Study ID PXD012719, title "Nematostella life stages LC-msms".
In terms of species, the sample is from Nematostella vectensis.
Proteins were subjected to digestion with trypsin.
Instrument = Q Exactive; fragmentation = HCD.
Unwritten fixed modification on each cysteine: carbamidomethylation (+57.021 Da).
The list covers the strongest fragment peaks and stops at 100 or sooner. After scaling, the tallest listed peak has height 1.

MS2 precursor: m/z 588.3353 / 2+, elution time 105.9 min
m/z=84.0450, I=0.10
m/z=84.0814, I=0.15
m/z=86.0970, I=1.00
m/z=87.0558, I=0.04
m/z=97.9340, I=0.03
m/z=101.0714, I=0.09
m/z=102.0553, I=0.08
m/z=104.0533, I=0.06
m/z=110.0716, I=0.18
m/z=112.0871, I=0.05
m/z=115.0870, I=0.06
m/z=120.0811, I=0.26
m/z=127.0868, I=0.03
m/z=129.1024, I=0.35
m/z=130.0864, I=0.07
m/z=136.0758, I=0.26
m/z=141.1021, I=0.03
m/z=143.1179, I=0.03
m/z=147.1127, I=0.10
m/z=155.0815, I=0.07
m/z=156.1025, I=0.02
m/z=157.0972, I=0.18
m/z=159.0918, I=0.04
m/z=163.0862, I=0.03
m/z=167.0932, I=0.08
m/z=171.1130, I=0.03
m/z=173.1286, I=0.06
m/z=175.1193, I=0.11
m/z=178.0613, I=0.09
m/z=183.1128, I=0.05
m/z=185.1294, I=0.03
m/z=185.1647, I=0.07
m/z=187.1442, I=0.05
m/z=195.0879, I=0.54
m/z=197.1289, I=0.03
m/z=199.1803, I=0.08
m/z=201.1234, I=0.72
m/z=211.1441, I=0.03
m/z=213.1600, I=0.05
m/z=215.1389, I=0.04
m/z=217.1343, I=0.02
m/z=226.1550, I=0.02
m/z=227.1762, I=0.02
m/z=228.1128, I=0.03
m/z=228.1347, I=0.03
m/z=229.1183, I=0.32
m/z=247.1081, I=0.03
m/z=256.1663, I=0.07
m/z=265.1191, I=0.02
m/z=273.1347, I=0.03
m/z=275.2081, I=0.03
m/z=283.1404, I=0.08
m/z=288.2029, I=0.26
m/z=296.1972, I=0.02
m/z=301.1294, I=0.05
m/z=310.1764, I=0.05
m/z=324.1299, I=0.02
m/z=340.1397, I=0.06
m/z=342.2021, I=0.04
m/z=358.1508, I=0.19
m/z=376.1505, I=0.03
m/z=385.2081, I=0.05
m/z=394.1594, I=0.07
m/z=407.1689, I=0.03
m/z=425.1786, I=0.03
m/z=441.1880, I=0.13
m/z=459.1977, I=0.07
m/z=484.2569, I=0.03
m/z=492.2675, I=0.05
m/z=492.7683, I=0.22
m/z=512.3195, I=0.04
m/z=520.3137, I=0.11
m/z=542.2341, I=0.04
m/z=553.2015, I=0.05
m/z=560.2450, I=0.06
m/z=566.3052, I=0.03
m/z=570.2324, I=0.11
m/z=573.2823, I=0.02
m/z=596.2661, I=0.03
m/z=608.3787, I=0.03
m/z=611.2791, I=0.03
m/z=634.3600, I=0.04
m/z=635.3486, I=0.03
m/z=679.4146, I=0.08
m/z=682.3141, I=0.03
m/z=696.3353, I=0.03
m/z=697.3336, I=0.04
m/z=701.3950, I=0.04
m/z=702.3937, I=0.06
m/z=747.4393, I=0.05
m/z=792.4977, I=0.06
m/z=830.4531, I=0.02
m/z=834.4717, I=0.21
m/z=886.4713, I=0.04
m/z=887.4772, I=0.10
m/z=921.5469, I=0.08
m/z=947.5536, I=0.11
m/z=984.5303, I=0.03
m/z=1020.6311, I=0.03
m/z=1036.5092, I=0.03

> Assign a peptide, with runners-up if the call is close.
DIISLNPLYK [99%]

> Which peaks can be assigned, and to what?
y1 at 147.11, y2 at 310.18, y4 at 520.31, y5 at 634.36, y6 at 747.44, y7 at 834.47, y8 at 947.55, b2 at 229.12, b3 at 342.20, y1-18 at 129.10, y1-17 at 130.09, a2 at 201.12, imm(K-17) at 84.08, imm(L/I) at 86.10, imm(N) at 87.06, imm(Y) at 136.08

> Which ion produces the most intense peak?
The ion observed at m/z 86.0970 is imm(L/I). It represents the immonium ion of leucine or isoleucine.

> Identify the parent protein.
endopeptidase La (NEMVEDRAFT_v1g136650, A7SXE9), residues 185 to 194.

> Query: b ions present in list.
b2 and b3.